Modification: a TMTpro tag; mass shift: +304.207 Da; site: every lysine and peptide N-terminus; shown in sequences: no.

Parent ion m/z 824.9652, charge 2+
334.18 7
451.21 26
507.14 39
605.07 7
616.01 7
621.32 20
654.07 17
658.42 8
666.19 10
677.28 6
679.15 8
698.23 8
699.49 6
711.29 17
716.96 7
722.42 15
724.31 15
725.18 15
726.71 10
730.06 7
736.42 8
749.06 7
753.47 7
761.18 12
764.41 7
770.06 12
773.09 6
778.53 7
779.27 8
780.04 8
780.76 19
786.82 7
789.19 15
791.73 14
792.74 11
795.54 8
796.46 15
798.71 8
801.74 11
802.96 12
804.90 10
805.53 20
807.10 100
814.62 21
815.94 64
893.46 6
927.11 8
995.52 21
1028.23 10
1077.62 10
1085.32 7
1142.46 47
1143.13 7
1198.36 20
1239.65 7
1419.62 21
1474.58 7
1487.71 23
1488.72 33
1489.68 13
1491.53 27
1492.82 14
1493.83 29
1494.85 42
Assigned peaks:
y1: 451.21
b2: 507.14
y3: 621.32
b4: 711.29
y4: 722.42
precursor-H2O²⁺: 815.94
y7: 995.52
b8: 1085.32
y8: 1142.46
b9: 1198.36
y9-H2O: 1239.65
Likeliest peptide: SDFGLCTGLK
Reliability: firm
Lower-ranked matches: none close
Chemical formula: C61[13C]14H123N13[15N]4O21S; Calculated monoisotopic mass: 1647.9151 Da; Mass error: +0.4 ppm; Order not shown by the fragments: S1-D2, L5-C6

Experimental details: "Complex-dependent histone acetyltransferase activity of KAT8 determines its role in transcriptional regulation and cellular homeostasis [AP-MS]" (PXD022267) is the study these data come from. Species sampled: Homo sapiens. The study examines how the acetyltransferase KAT8 acts within the NSL and MSL complexes in human cells. For this interactome part, FLAG-tagged NSL complex members (KANSL2, KANSL3, KAT8) were immunoprecipitated from THP-1 cells and compared with parental THP-1 cells, four replicates each, multiplexed with TMTpro. Anti-FLAG M2 immunoprecipitation from THP-1 lysates, on-bead LysC/trypsin digestion, TMTpro 16-plex labelling, high-pH reversed-phase fractionation into superfractions; nanoAcquity UPLC, 50 cm EasySpray column, Orbitrap Fusion Lumos SPS-MS3. enzyme=trypsin. For these measurements the instrument was Orbitrap Fusion Lumos and fragmentation was done by CID. Low-resolution MS/MS; allow 0.5 m/z on fragment masses.